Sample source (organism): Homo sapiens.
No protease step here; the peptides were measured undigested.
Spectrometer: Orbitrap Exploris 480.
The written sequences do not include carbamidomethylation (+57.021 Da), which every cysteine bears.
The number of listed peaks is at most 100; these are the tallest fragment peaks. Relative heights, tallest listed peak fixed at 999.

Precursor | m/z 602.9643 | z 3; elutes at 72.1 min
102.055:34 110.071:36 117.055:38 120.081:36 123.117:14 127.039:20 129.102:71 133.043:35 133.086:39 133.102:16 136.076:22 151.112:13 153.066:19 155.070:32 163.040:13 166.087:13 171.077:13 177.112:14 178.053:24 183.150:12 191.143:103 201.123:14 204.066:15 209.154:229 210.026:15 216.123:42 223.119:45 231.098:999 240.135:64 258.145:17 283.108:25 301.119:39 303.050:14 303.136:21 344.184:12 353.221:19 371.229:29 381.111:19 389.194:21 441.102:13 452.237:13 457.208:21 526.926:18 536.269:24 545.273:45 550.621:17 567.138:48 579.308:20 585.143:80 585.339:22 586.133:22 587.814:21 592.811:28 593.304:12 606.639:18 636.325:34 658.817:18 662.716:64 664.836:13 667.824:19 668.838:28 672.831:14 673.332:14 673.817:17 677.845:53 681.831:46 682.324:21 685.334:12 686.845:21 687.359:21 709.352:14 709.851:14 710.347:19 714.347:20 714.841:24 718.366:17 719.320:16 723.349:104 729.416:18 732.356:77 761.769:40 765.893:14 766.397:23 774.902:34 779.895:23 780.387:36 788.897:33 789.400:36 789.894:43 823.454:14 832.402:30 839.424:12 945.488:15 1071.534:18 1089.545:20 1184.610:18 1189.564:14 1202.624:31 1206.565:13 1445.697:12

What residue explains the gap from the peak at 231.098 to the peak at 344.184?
The difference is 113.086, which corresponds to leucine or isoleucine (L/I), residue mass 113.084.

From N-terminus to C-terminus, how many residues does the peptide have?
Peptide length = 15 residues.

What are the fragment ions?
231.098  y2
723.349  b12-H2O++
732.356  b12++
240.135  b2-H2O
681.831  b11++
545.273  b9++
110.071  immonium H
120.081  immonium F
780.387  b13-NH3++
789.400  b13++ isotope
133.043  immonium C(cam)
102.055  a1
788.897  b13++
1202.624  b10
371.229  b3
592.811  b10-H2O++
536.269  b9-H2O++
779.895  b13-H2O++
1089.545  b9
353.221  b3-H2O
1184.610  b10-H2O
1071.534  b9-H2O
258.145  b2
672.831  b11-H2O++
673.332  b11-H2O++ isotope
177.112  b3-H2O++
452.237  b7++
839.424  y14++
1445.697  b12-H2O
593.304  b10-NH3++
344.184  y3

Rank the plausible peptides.
EKLFTFHADICTLPD, probability 99%

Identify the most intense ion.
mz=231.098; ion=y2; description=the last 2 residues (PD), charge 1+

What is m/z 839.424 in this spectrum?
m/z 839.424 is assigned as y14++, that is, the last 14 residues (KLFTFHADICTLPD), charge 2+.

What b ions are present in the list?
b2, b3, b7, b9, b10, b11, b12 and b13.